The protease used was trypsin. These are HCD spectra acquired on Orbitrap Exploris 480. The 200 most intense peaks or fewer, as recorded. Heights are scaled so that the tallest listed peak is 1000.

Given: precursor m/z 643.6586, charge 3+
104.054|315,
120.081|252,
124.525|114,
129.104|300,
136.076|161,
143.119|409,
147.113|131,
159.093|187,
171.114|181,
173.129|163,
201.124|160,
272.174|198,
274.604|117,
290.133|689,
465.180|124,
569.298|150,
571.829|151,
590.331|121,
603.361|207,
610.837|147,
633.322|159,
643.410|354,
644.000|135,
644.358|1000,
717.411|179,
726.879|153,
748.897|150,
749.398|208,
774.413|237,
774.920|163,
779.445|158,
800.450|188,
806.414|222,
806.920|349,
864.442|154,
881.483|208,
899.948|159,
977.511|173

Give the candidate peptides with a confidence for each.
#1 MWDYLDKLM(ox)NFALPR	secure

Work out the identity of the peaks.
272.174 -> y2 | 603.361 -> y5 | 717.411 -> y6 | 864.442 -> y7 | 977.511 -> y8 | 610.837 -> y10^2+ | 748.897 -> y12^2+ | 806.414 -> y13^2+ | 774.413 -> y13-CH4SO^2+ | 290.133 -> a2 | 465.180 -> int. WDY | 104.054 -> imm M | 120.081 -> imm F | 136.076 -> imm Y | 159.093 -> imm W | 749.398 -> y12^2+ M+1 | 774.920 -> y13-CH4SO^2+ M+1 | 806.920 -> y13^2+ M+1

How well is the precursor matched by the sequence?
Expected m/z 643.6514; deviation +11.1 ppm.

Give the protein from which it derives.
Large ribosomal subunit protein uL5 (rplE, A0A4P6HML8, Solidesulfovibrio carbinolicus), residues 96 to 110.

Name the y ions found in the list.
y2, y5, y6, y7, y8, y10, y12 and y13.